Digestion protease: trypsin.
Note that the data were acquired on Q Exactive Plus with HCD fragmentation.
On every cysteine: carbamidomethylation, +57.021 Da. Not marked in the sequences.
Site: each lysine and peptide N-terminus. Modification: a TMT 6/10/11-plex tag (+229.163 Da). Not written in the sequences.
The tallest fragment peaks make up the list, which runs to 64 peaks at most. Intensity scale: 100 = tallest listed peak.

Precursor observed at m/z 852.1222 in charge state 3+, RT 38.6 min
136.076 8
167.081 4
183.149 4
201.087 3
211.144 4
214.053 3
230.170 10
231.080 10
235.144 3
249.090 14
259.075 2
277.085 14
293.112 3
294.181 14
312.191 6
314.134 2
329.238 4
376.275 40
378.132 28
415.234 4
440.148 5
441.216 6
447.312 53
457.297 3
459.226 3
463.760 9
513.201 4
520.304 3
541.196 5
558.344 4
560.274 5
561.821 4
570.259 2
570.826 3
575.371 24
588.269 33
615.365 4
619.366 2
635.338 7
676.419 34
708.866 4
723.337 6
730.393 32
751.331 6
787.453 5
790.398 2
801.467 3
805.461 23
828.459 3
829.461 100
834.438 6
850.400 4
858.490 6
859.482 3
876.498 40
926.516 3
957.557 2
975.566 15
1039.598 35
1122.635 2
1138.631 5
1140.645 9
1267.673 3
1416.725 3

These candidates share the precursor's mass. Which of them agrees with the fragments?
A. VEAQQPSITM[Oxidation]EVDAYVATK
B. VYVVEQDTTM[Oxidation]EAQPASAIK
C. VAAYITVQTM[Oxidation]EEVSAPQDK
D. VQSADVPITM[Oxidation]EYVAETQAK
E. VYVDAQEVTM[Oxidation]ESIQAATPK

D: VQSADVPITM[Oxidation]EYVAETQAK. In terms of matched b and y ions, the counts are 2 for A, 2 for B, 4 for C, 18 for D and 2 for E.

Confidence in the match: 0.99
Labelled peaks: 136.076 Y immonium, 183.149 PI-CO internal, 201.087 AE internal, 211.144 PI internal, 230.170 cleaved tag, 231.080 TM[Oxidation]-H2O internal, 249.090 TM[Oxidation] internal, 259.075 M[Oxidation]E-H2O internal, 277.085 M[Oxidation]E internal, 293.112 EY internal, 294.181 PIT-H2O internal, 312.191 PIT internal, 329.238 b1, 376.275 y1, 378.132 TM[Oxidation]E internal, 440.148 M[Oxidation]EY internal, 447.312 y2, 457.297 b2, 459.226 PITM[Oxidation] internal, 541.196 TM[Oxidation]EY internal, 558.344 y3-NH3, 575.371 y3, 588.269 PITM[Oxidation]E internal, 615.365 b4, 676.419 y4, 730.393 b5, 751.331 PITM[Oxidation]EY internal, 787.453 y5-H2O, 801.467 a6, 805.461 y5, 829.461 b6, 858.490 y6-H2O, 876.498 y6, 926.516 b7, 957.557 y7-H2O, 975.566 y7, 1039.598 b8, 1122.635 b9-H2O, 1138.631 y8, 1140.645 b9, 1267.673 y9, 1416.725 b11